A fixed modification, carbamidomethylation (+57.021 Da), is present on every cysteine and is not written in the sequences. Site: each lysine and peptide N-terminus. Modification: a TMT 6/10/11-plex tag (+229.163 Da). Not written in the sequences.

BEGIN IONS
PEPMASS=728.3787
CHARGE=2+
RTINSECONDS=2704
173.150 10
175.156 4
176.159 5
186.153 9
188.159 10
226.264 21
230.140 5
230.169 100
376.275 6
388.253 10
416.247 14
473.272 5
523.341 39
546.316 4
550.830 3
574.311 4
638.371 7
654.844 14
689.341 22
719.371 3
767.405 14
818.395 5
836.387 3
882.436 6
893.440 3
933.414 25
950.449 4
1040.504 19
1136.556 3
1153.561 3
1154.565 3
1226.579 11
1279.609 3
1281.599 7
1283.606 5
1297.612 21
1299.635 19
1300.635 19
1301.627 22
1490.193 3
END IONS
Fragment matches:
ion	m/z
tag ion	230.17
a1+	388.25
b1+	416.25
b2+	473.27
y2+	523.34
a3+	546.32
b3+	574.31
y3+	638.37
b4+	689.34
p-H2O++	719.37
y4+	767.41
b5+	818.40
y5+	882.44
b6+	933.41
y7+	1040.50
Hits:
* WGTDEDKF, firm, 99%
Molecular formula: C61[13C]8H100N12[15N]2O20
Explained intensity: 56%
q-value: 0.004
Protein match: Annexin A3 (ANXA3, P12429)
Residues: 190-197
Measured neutral mass: 1454.743 Da
Specificity: one end was not made by the enzyme

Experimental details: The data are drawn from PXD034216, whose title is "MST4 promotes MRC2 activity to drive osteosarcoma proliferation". Species: Homo sapiens. Conditions of this sample: strain: SaOS-2; material: osteosarcoma cells; tmt mix: MST4 overexpression and empty vector control, three replicates each. Peptides were generated by digestion with trypsin. Data were collected with HCD fragmentation on Orbitrap Fusion.